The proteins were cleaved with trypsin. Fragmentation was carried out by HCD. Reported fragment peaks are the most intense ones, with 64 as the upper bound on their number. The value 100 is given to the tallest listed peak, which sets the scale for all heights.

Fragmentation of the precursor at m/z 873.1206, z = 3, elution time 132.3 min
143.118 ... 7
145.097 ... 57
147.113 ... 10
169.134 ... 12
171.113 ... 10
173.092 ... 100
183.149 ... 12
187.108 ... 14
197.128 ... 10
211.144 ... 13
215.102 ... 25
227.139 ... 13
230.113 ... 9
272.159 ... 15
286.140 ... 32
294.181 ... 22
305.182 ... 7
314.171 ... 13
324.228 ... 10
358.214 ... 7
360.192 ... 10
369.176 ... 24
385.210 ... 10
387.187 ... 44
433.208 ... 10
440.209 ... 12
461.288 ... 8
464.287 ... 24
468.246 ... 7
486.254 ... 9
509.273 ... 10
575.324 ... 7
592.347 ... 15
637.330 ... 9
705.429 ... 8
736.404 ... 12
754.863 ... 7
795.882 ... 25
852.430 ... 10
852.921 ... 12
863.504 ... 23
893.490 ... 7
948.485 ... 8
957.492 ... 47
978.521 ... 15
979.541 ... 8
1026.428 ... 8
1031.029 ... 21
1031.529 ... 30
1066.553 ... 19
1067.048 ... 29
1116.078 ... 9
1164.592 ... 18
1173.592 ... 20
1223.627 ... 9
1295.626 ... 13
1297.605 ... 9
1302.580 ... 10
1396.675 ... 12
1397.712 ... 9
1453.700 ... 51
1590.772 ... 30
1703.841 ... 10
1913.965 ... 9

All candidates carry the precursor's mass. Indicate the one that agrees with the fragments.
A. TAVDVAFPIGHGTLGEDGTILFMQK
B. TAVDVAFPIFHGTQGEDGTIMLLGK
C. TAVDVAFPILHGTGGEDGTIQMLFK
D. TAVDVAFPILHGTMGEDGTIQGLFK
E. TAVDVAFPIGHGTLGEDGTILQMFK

It is D, TAVDVAFPILHGTMGEDGTIQGLFK. Matching the b and y ions to the spectrum gives 13 for A, 13 for B, 19 for C, 25 for D and 14 for E.

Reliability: 90%
Identified fragments: 173.092 [b2], 145.097 [a2], 1453.700 [y14], 957.492 [y18^2], 387.187 [b4], 286.140 [internal AVD], 1031.529 [y19^2 iso1], 1590.772 [y15], 1067.048 [y20^2 iso1], 795.882 [y15^2], 215.102 [internal VD], 369.176 [b4-H2O], 464.287 [y4], 863.504 [y8], 294.181 [y2], 1031.029 [y19^2], 1173.592 [y22^2], 1066.553 [y20^2], 1164.592 [y11], 592.347 [y5], 978.521 [y9], 272.159 [b3], 187.108 [internal VD-CO], 314.171 [internal VDV], 211.144 [internal PI], 1295.626 [y12], 183.149 [internal PI-CO], 1396.675 [y13], 433.208 [internal DVAF], 852.430 [y16^2], 171.113 [internal AV], 324.228 [internal PIL], 1703.841 [y16], 147.113 [y1], 385.210 [internal AVDV], 1913.965 [y18], 1116.078 [y21^2], 486.254 [b5], 948.485 [y18-H2O^2], 461.288 [internal PILH], 705.429 [y6], 358.214 [internal FPI], 575.324 [y5-NH3], 468.246 [b5-H2O], 143.118 [internal AV-CO]